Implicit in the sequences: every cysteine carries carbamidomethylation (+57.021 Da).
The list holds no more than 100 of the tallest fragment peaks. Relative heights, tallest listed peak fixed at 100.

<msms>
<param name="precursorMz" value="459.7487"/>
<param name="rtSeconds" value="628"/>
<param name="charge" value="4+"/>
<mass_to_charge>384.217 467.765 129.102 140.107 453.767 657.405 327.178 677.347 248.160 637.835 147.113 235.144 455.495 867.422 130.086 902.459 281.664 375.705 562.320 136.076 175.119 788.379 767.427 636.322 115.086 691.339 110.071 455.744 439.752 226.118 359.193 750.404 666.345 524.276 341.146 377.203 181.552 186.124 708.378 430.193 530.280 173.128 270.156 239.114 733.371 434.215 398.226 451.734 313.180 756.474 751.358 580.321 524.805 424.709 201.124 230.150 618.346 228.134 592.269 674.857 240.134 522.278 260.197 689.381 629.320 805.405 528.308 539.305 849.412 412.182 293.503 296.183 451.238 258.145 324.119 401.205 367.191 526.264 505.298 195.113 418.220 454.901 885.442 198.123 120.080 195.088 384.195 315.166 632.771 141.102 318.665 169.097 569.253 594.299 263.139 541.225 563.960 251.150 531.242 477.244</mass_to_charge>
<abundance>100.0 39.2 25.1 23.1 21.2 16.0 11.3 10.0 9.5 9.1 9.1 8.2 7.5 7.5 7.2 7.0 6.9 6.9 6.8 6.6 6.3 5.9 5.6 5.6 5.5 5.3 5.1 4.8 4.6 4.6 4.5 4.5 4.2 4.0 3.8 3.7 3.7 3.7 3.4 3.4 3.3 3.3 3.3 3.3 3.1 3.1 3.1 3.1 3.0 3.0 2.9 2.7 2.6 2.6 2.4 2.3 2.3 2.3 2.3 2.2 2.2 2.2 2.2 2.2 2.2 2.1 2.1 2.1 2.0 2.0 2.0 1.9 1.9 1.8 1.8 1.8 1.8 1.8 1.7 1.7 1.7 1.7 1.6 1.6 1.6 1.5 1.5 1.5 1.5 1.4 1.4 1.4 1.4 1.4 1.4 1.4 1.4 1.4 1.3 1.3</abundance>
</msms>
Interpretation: RRPENPK(+56.03)PQDGKETK (confidence 90%)
Cleavages seen: 11 of 14
From protein: Y-box-binding protein 1 (YBX1, P67809)
Location: 290-304
Species: Homo sapiens
Measured neutral mass: 1834.966 Da
Fragment ions: 147.113 [y1]; 248.160 [y2]; 377.203 [y3]; 505.298 [y4]; 562.320 [y5]; 281.664 [y5++]; 677.347 [y6]; 805.405 [y7]; 902.459 [y8]; 451.734 [y8++]; 539.305 [b4]; 270.156 [b4++]; 327.178 [b5++]; 750.404 [b6]; 375.705 [b6++]; 467.765 [b7++]; 580.321 [b9++]; 637.835 [b10++]; 666.345 [b11++]; 530.280 [b13+++]; 563.960 [b14+++]; 129.102 [y1-H2O]; 130.086 [y1-NH3]; 230.150 [y2-H2O]; 359.193 [y3-H2O]; 788.379 [y7-NH3]; 296.183 [b2-NH3]; 522.278 [b4-NH3]; 636.322 [b5-NH3]; 318.665 [b5-NH3++]; 733.371 [b6-NH3]; 367.191 [b6-NH3++]; 629.320 [b10-NH3++]; 455.495 [p-NH3++++]; 315.166 [int(GKE)]; 341.146 [int(PEN)]; 430.193 [int(DGKE)]; 526.264 [int(PQDGK)]; 455.744 [p-NH3++++ isotope]

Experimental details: Species listed for the study: Escherichia coli and Homo sapiens. Experimental condition: strain: A549; material: cells; treatment: 4% formaldehyde fixation; dose: 1 mM labeling reagent; time: 30 min labeling; medium: Ham's F-12K with 10% FBS. The peptides come from proteins digested with trypsin. Fragmentation was carried out by HCD, with Orbitrap Eclipse as the instrument.